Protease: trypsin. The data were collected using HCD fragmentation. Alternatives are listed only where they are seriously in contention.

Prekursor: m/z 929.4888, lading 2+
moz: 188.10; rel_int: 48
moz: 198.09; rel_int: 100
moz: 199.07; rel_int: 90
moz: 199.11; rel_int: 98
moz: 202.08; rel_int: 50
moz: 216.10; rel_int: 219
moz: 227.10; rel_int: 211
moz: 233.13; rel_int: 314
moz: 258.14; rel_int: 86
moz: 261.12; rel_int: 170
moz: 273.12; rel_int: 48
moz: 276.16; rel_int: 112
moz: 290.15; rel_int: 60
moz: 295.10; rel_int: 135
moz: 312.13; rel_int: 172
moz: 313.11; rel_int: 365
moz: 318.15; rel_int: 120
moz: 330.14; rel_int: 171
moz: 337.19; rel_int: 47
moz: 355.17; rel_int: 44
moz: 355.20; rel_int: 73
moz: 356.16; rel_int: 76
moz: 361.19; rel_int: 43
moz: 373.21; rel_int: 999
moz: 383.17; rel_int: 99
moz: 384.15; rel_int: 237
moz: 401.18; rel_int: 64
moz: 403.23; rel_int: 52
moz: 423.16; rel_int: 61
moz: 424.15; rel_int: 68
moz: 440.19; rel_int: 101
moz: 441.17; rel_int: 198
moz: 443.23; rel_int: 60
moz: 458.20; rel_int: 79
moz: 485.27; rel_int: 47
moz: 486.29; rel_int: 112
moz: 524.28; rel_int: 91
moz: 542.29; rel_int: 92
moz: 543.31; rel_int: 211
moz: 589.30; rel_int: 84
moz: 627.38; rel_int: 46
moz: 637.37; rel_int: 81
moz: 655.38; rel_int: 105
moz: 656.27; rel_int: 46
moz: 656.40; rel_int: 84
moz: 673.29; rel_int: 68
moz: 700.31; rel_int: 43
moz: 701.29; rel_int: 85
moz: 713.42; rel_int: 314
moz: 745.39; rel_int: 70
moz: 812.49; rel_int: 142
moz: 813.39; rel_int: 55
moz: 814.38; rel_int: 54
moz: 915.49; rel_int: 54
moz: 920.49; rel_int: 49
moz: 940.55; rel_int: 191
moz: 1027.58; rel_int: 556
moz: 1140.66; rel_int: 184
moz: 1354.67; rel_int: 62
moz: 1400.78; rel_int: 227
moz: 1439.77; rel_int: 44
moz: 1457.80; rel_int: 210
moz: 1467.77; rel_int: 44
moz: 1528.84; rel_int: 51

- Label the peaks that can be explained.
  276.16 -> y2, 373.21 -> y3, 486.29 -> y4, 543.31 -> y5, 656.40 -> y6, 713.42 -> y7, 812.49 -> y8, 940.55 -> y10, 1027.58 -> y11, 1140.66 -> y12, 1400.78 -> y14, 1457.80 -> y15, 1528.84 -> y16, 216.10 -> b2, 330.14 -> b3, 401.18 -> b4, 458.20 -> b5, 258.14 -> y2-H2O, 355.20 -> y3-H2O, 198.09 -> b2-H2O, 199.07 -> b2-NH3, 312.13 -> b3-H2O, 313.11 -> b3-NH3, 383.17 -> b4-H2O, 384.15 -> b4-NH3, 440.19 -> b5-H2O, 441.17 -> b5-NH3, 700.31 -> b7-H2O, 701.29 -> b7-NH3, 813.39 -> b8-H2O, 814.38 -> b8-NH3, 1354.67 -> b15-H2O, 1467.77 -> b16-H2O, 188.10 -> a2, 920.49 -> prec-H2O^2, 199.11 -> int(PE-CO), 202.08 -> int(SN), 227.10 -> int(PE), 233.13 -> int(PY-CO), 261.12 -> int(PY), 273.12 -> int(SNA), 318.15 -> int(GPY), 589.30 -> int(PYISGA)

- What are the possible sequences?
  QSNAGPYISGAVGLGLPEK [secure]

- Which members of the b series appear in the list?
  b2, b3, b4 and b5.

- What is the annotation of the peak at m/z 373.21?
  m/z 373.21 is due to y3, that is, the last 3 residues (PEK), charge 1+.

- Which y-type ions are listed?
  y2, y3, y4, y5, y6, y7, y8, y10, y11, y12, y14, y15 and y16.